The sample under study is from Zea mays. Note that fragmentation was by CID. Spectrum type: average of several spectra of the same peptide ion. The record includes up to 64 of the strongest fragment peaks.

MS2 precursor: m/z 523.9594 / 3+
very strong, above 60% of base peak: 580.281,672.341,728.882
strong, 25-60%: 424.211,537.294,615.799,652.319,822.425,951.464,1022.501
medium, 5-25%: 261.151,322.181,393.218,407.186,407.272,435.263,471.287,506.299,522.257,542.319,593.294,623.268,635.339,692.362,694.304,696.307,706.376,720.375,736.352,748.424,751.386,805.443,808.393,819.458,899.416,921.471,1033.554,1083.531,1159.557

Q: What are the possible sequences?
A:
1. ILLAHAEAVDLYNK	secure

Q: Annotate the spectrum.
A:
| m/z | ion |
|---|---|
| 261.15 | y2 |
| 322.18 | int. LAH |
| 393.22 | int. LAHA |
| 407.19 | y3-17 |
| 424.21 | y3 |
| 435.26 | int. LLAH |
| 537.29 | y4 |
| 580.28 | y10^2+ |
| 615.80 | y11^2+ |
| 652.32 | y5 |
| 672.34 | y12^2+ |
| 720.38 | y13-17^2+ |
| 728.88 | y13^2+ |
| 748.42 | b7 |
| 751.39 | y6 |
| 819.46 | b8 |
| 822.43 | y7 |
| 951.46 | y8 |
| 1022.50 | y9 |
| 1033.55 | b10 |
| 1159.56 | y10 |